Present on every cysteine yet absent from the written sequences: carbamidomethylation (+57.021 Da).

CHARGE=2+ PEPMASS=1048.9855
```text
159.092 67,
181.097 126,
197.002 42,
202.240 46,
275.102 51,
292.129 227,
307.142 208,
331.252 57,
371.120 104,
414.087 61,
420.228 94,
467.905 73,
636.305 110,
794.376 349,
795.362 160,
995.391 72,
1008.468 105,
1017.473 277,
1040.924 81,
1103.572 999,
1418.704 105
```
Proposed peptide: YQGDSEWQPLVSATDICK (good, 90%)
Mods: only the fixed ones; Calculated mass: 2095.9521 Da; Precursor mass error: +2.1 ppm; Backbone bonds with an ion: 6 of 17; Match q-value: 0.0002; Protein's organism: Bdellovibrio bacteriovorus; Measured neutral mass: 2095.956 Da; Residues the ladder does not order: Y1-Q2, G3-Q8, P9-V11, S12-A13, T14-D15, C17-K18
Fragment matches: imm. W (159.092) | b2-NH3 (275.102) | b2 (292.129) | y2 (307.142) | y3 (420.228) | y5 (636.305) | y7 (794.376) | y10 (1103.572)

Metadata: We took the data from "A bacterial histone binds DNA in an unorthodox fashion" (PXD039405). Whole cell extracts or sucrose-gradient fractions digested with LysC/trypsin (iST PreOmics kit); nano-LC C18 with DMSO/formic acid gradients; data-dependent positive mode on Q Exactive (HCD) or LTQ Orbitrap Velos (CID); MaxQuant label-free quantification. Experimental condition: organism: Bdellovibrio bacteriovorus; material: cells; extract: whole cell extract; method: Q Exactive, HCD, 120 min gradient. The digest was prepared with trypsin. For these spectra the fragmentation method was HCD.